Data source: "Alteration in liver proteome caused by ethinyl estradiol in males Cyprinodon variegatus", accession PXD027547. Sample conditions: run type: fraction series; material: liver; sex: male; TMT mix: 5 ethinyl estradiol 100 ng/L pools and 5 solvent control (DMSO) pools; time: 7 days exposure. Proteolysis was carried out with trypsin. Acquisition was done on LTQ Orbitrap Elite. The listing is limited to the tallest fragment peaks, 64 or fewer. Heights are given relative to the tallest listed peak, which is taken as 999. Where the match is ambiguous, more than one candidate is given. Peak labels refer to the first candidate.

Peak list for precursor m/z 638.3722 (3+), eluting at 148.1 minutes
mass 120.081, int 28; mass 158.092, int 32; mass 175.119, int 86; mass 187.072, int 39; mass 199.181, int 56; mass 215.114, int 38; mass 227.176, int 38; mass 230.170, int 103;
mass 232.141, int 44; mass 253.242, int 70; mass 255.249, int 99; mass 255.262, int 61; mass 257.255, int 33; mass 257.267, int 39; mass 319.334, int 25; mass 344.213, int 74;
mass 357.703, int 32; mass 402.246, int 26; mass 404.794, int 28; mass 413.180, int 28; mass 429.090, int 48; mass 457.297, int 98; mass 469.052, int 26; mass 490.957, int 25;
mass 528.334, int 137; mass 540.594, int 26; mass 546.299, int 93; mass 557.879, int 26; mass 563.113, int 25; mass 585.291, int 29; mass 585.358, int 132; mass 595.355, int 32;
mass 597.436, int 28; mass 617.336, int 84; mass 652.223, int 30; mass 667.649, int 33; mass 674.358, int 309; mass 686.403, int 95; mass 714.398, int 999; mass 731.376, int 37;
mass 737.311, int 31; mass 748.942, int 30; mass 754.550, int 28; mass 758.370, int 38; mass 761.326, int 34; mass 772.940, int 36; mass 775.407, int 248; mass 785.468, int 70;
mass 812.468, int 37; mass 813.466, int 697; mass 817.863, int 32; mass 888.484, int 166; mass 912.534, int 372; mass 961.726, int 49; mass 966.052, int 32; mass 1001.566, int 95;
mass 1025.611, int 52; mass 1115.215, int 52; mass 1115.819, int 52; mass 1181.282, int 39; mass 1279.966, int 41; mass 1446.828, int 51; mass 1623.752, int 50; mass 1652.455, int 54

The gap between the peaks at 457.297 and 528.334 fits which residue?
They sit 71.037 apart, and that matches alanine (A) (residue mass 71.037).

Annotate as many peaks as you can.
175.119 y1+ +R | 232.141 y2+ +G | 402.246 y4+ +GI | 546.299 y6+ +GS | 617.336 y7+ +A | 674.358 y8+ +G | 775.407 y9+ +T | 888.484 y10+ +I | 1001.566 y11+ +L | 344.213 b1+ +(+229.16)-N | 457.297 b2+ +I | 528.334 b3+ +A | 585.358 b4+ +G | 714.398 b5+ +E | 813.466 b6+ +V | 912.534 b7+ +V | 1025.611 b8+ +L | 158.092 y1-NH3+ | 215.114 y2-NH3+ | 686.403 a5+ | 785.468 a6+ | 187.072 GE internal | 199.181 LI-CO internal | 227.176 LI internal | 230.170 tag ion

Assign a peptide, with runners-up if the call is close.
(+229.16)-NIAGEVVLITGAGSGIGR, probability 99%

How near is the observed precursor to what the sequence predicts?
Error in ppm: +0.2 (calculated m/z 638.3721).

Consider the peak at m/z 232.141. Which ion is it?
That peak, m/z 232.141, is y2+: the last 2 residues (GR), charge 1+.